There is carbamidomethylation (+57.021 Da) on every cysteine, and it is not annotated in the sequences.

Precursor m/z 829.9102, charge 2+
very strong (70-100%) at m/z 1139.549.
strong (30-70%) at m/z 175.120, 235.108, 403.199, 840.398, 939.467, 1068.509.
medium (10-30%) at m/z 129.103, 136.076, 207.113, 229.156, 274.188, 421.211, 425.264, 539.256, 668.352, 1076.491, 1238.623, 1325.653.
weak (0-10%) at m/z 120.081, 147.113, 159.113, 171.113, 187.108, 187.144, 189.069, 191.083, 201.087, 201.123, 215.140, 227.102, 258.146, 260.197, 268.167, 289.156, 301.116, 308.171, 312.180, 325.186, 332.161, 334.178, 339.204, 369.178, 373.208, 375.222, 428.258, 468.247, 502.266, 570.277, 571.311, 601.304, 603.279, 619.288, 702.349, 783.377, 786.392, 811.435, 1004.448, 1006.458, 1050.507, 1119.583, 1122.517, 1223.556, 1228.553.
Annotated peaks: {"y1": 175.120, "y2": 312.180, "y3": 425.264, "y5": 668.352, "y6": 783.377, "y7": 840.398, "y8": 939.467, "y9": 1068.509, "y10": 1139.549, "y10^2+": 570.277, "y11": 1238.623, "y12": 1325.653, "b2": 235.108, "b3": 334.178, "b4": 421.211, "y9-18": 1050.507, "y10-17": 1122.517, "b4-18": 403.199, "b5-18": 502.266, "b7-18": 702.349, "a2": 207.113, "int(VS-28)": 159.113, "int(AV)": 171.113, "int(VS)": 187.108, "int(AE)": 201.087, "int(AVS)": 258.146, "int(GDQ)": 301.116, "imm Y": 136.076}
Proposed sequence: YAVSVAEVGDQDLHR (prob. 99%)
Elemental formula: C71H111N21O25 | Error: -0.1 ppm | Matched intensity: 70% | Bond coverage: 12 of 14 | From protein: DUF503 domain-containing protein (SRIMR7_10710, A0ABY3YX67) | Order not fixed by the main ion series: Y1-A2, Q11-D12

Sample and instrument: The sample derives from Streptomyces rimosus subsp. rimosus. Sample conditions: material: cells. Proteolysis was carried out with trypsin. Data were collected on Q Exactive HF. Fragments with a clear isotope pattern were recalculated as singly charged ions.